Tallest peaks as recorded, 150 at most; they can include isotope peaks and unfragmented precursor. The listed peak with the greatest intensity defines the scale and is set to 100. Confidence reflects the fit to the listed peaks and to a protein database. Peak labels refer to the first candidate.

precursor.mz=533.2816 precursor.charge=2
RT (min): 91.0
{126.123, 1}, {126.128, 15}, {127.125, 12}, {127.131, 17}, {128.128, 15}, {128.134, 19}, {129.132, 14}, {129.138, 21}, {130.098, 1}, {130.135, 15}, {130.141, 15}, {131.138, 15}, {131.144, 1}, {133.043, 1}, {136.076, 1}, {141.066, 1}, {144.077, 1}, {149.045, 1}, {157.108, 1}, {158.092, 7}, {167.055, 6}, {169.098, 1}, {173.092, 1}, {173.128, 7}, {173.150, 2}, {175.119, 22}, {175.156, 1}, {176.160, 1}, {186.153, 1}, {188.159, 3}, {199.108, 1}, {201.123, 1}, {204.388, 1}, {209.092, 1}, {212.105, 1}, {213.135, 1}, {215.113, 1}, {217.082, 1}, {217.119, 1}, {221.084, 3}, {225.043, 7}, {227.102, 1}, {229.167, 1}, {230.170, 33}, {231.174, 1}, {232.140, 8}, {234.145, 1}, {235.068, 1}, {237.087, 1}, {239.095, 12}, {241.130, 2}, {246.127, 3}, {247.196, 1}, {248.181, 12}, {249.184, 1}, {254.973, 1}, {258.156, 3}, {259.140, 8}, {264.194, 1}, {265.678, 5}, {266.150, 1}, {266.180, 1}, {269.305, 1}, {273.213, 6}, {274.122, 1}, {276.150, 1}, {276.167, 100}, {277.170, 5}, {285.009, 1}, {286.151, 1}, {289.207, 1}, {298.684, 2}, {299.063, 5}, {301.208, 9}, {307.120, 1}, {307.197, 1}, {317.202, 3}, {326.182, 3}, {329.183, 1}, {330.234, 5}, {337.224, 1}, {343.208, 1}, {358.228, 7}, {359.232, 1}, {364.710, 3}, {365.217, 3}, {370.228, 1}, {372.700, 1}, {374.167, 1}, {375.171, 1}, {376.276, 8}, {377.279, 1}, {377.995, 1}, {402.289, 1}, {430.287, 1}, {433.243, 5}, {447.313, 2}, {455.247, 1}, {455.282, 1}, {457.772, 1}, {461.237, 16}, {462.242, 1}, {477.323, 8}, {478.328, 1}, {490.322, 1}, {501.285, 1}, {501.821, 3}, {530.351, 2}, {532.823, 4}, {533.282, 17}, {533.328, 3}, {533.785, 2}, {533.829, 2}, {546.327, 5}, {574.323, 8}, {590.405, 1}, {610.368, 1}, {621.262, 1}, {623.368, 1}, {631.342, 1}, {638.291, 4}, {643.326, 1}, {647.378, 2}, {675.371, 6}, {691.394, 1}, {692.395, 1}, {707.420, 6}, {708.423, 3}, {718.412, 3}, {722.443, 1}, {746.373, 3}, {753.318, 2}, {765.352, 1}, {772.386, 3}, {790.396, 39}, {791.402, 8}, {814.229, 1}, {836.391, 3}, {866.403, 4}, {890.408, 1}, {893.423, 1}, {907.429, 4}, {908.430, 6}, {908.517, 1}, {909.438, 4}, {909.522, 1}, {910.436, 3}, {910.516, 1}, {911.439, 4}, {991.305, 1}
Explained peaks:
mz,ion
175.119,y1
276.167,y2
765.352,y6
301.208,b1
461.237,b2
574.323,b3
675.371,b4
790.396,b5
157.108,y1-H2O
158.092,y1-NH3
258.156,y2-H2O
259.140,y2-NH3
374.167,y3-NH3
772.386,b5-H2O
273.213,a1
433.243,a2
546.327,a3
647.378,a4
533.282,precursor++
217.082,TD internal
246.127,C[Carbamidomethyl]L-CO internal
274.122,C[Carbamidomethyl]L internal
375.171,C[Carbamidomethyl]LT internal
133.043,Imm-C(cam)
230.170,tag ion
126.123,tag reporter
126.128,tag reporter
127.125,tag reporter
127.131,tag reporter
128.128,tag reporter
128.134,tag reporter
129.132,tag reporter
129.138,tag reporter
130.135,tag reporter
130.141,tag reporter
131.138,tag reporter
131.144,tag reporter
231.174,tag ion M+1
277.170,y2 M+1
462.242,b2 M+1
533.785,precursor++ M+1
791.402,b5 M+1
Proposed peptides: {"[TMT6plex]-AC[Carbamidomethyl]LTDTR": "fairly confident"}
Monoisotopic mass: 1064.5487 Da
Backbone bonds with an ion: 6 of 6
Further peaks fit a co-eluting peptide: [TMT6plex]-QPPAVPAR [z=2] - y3 343.208, b2 455.282, y6 610.368, b4 623.368, y7 707.420, b5 722.443

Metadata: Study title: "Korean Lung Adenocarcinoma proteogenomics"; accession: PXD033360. The origin of the sample is Homo sapiens. Sample details: material: lung tissue; clinical group: never-smoker lung adenocarcinoma without EGFR or ALK alteration; extract: tryptic peptides, high-pH reversed-phase fraction, global proteome; fraction: 9. Proteolytic enzyme: trypsin. Measured on Q Exactive (HCD).